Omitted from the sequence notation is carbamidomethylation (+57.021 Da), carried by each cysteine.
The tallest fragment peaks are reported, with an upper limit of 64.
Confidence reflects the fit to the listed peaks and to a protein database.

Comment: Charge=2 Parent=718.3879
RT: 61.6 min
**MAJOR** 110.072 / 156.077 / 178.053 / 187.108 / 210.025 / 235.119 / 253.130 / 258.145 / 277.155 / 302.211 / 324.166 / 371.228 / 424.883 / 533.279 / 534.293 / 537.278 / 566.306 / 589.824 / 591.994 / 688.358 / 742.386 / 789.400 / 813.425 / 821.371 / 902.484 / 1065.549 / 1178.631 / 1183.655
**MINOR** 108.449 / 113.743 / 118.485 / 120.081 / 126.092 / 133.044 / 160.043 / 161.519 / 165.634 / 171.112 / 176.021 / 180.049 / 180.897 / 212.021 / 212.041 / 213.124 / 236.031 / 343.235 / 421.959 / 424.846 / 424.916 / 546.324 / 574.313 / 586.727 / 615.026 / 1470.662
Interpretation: SGLIYLTNHIAPH (secure)
Elemental formula: C66H102N18O18 | Calculated mass: 1434.7619 Da | Explained intensity: 48% | Protein's organism: Homo sapiens | Precursor neutral mass: 1434.761 Da | Peptide ends: one end was not made by the enzyme
Explained peaks: 110.072 = imm. H; 156.077 = y1; 171.112 = int GL; 235.119 = y2-H2O; 253.130 = y2; 258.145 = b3; 277.155 = int IY; 324.166 = y3; 343.235 = a4; 371.228 = b4; 533.279 = y9²⁺; 534.293 = b5; 574.313 = y5; 589.824 = y10²⁺; 688.358 = y6; 789.400 = y7; 902.484 = y8; 1065.549 = y9; 1178.631 = y10; 1183.655 = b11

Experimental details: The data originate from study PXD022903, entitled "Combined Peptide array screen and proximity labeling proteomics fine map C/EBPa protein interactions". Organism: Homo sapiens. Sample details: strain: NB4; material: cells; extract: neutravidin pulldown of biotinylated proteins; method: BioID, label-free DDA, Q Exactive HF-X. Protein cleavage by trypsin. Fragmentation technique: HCD.